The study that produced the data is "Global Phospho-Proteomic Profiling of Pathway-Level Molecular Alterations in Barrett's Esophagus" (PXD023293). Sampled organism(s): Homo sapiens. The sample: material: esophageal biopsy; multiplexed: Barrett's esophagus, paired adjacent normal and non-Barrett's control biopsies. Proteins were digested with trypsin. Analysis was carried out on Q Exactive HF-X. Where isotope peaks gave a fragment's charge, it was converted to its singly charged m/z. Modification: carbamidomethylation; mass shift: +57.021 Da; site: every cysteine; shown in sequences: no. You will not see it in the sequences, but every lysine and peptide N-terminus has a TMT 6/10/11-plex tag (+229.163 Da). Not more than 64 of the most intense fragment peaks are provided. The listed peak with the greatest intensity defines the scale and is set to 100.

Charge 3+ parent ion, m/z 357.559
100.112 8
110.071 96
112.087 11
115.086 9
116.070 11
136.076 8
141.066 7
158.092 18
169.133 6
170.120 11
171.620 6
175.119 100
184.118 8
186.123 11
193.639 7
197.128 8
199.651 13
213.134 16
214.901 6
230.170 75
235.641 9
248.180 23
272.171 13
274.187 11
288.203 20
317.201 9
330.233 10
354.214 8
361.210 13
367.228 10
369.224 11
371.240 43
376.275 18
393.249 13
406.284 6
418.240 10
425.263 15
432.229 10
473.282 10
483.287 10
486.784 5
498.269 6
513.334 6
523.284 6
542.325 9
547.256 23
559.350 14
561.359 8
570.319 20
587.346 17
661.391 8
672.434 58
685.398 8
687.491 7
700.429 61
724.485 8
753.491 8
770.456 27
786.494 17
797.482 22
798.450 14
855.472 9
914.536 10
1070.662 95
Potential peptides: {"RGGSLPVR": "70%", "something else": "30%"}
Neutral mass: 1069.655 Da
Fragment annotation: y1 (175.119) | y2 (274.187) | y3 (371.240) | y3++ (186.123) | y7 (685.398) | b1++ (193.639) | b4 (587.346) | b5 (700.429) | b6 (797.482) | y1-NH3 (158.092) | y3-NH3 (354.214) | b3-NH3 (483.287) | b4-NH3 (570.319) | a4 (559.350) | a5 (672.434) | precursor (1070.662) | imm R-NH3 (112.087) | whole tag (230.170)